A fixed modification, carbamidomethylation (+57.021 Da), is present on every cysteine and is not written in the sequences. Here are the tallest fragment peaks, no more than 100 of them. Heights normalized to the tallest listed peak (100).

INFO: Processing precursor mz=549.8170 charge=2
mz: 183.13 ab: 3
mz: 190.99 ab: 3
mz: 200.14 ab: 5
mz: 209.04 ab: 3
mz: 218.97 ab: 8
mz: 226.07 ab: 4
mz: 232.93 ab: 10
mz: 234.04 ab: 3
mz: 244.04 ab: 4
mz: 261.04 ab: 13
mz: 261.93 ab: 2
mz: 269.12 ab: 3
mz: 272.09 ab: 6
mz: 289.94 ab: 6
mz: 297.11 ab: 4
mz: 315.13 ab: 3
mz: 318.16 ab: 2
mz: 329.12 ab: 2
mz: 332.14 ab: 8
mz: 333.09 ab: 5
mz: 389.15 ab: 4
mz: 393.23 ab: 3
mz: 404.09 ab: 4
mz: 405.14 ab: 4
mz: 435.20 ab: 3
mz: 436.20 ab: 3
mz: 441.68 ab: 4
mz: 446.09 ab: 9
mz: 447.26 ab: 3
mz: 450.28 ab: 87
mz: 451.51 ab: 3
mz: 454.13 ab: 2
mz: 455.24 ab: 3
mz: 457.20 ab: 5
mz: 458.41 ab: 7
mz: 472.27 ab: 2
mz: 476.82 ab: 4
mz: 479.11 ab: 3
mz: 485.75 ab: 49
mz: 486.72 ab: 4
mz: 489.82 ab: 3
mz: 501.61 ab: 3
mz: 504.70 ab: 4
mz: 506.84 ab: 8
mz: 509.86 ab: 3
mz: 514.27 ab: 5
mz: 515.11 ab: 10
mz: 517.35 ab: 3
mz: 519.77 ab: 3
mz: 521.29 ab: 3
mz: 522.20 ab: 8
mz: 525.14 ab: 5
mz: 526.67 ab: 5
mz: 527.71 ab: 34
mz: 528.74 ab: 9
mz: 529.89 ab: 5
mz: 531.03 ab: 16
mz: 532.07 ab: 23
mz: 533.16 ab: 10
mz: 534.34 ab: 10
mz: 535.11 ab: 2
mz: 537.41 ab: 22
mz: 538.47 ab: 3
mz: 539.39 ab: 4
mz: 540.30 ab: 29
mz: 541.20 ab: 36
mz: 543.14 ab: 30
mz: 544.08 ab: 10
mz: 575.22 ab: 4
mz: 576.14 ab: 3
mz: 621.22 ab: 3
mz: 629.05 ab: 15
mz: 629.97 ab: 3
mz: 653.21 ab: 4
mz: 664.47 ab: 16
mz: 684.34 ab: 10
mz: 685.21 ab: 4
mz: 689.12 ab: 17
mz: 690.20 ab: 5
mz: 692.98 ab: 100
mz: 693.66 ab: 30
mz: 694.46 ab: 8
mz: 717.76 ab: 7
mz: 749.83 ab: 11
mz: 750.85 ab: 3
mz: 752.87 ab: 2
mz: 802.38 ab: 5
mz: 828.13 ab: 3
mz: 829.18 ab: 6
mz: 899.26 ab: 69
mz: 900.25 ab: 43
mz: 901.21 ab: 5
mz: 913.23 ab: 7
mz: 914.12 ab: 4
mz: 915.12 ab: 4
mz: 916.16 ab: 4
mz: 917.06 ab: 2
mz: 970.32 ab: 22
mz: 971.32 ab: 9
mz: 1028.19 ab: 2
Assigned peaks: 446.09 is y4, 575.22 is y5 +E, 689.12 is y6 +N, 802.38 is y7 +L, 899.26 is y8 +P, 450.28 is y8(2+), 970.32 is y9 +A, 485.75 is y9(2+), 297.11 is b3 +KAP, 653.21 is b6 +LNE, 447.26 is y4 iso1, 690.20 is y6 iso1, 900.25 is y8 iso1, 971.32 is y9 iso1
Match: KAPLNELSAR - 0.98
Modified residues: none
Source protein: AB hydrolase-1 domain-containing protein (KP509_31G023700, A0A8T2QWJ7)
Location: 294-303
Precursor neutral mass: 1097.619 Da

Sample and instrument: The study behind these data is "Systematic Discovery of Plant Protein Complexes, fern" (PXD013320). Derived from Ceratopteris richardii. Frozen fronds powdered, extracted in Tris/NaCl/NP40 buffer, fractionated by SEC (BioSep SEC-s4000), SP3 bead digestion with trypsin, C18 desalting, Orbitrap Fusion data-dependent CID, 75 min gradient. Sample conditions: run type: fraction series; material: frond extract; extract: native extract, size exclusion chromatography. The digestion used trypsin. Instrument = Orbitrap Fusion. Low-resolution MS/MS; allow 0.5 m/z on fragment masses.